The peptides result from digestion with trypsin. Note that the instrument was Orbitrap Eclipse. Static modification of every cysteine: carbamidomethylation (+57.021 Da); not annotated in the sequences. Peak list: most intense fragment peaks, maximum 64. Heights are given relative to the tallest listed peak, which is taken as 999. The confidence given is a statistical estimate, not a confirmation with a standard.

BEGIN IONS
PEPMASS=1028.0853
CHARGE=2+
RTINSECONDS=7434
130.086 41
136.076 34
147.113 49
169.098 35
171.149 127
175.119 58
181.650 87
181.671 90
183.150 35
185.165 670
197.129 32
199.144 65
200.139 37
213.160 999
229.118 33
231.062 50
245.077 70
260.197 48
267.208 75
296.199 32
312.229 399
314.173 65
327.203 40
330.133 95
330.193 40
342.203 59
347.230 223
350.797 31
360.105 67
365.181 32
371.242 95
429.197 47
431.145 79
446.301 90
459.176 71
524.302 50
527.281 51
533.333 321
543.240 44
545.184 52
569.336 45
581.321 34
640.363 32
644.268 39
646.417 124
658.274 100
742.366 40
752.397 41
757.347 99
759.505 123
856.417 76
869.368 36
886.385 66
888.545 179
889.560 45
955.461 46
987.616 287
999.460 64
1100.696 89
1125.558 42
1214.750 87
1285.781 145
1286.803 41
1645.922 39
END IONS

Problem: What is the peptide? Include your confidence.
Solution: VLVVDDEANIVELLSVSLK
ID confidence: confident

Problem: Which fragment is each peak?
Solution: y1-NH3 (130.086) | y1 (147.113) | int(VV-CO) (171.149) | a2 (185.165) | int(VV) (199.144) | b2 (213.160) | int(VE) (229.118) | int(DD) (231.062) | int(DE) (245.077) | y2 (260.197) | b3 (312.229) | int(VVD) (314.173) | int(NIV) (327.203) | int(VDD) (330.133) | int(IVE) (342.203) | y3 (347.230) | int(DDE) (360.105) | int(VVDD) (429.197) | int(DDEA) (431.145) | y4 (446.301) | int(VDDE) (459.176) | y5 (533.333) | y6 (646.417) | b7-H2O (752.397) | y7 (759.505) | y8 (888.545) | y9 (987.616) | y10 (1100.696) | y11 (1214.750) | y12 (1285.781)

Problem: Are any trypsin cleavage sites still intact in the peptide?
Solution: It has none.

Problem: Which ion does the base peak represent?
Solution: m/z 213.160 = b2; the first 2 residues (VL), charge 1+.

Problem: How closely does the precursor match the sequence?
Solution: We calculate m/z 1028.0828, so the error is +2.4 ppm.

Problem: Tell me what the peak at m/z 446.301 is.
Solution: Ion y4 is the peak at m/z 446.301: the last 4 residues (VSLK), charge 1+.